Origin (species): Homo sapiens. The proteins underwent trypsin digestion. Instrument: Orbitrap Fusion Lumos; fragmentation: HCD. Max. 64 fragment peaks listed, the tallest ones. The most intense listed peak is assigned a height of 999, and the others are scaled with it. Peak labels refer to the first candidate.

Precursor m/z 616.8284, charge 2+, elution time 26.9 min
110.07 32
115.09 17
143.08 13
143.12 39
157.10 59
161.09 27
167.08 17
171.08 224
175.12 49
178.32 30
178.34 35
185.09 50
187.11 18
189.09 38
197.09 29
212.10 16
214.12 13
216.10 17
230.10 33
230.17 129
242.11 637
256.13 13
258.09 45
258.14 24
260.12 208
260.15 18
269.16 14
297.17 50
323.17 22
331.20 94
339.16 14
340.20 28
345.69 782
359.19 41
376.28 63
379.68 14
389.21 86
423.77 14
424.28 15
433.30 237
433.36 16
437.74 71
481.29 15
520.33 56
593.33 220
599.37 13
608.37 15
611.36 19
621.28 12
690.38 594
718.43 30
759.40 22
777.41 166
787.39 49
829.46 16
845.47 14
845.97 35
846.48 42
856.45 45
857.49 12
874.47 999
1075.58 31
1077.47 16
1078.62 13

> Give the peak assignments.
376.28: y1 | 433.30: y2 | 593.33: y3 | 690.38: y4 | 777.41: y5 | 389.21: y5++ | 874.47: y6 | 437.74: y6++ | 189.09: b2 | 260.12: b3 | 359.19: b4 | 759.40: y5-H2O | 856.45: y6-H2O | 171.08: b2-H2O | 242.11: b3-H2O | 161.09: a2 | 331.20: a4 | 157.10: internal-PS-CO | 167.08: internal-PS-H2O | 185.09: internal-PS | 230.10: internal-PC(cam)-CO | 258.09: internal-PC(cam) | 258.14: internal-SAV | 230.17: intact tag

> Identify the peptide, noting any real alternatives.
  TSAVPSPC(cam)GK(tmt) (99%)

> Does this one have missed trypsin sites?
No.

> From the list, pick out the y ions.
y1, y2, y3, y4, y5 and y6.

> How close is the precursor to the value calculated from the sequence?
Calc. m/z 616.8290, error -0.9 ppm.

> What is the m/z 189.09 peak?
That peak, m/z 189.09, is b2: the first 2 residues (TS), charge 1+.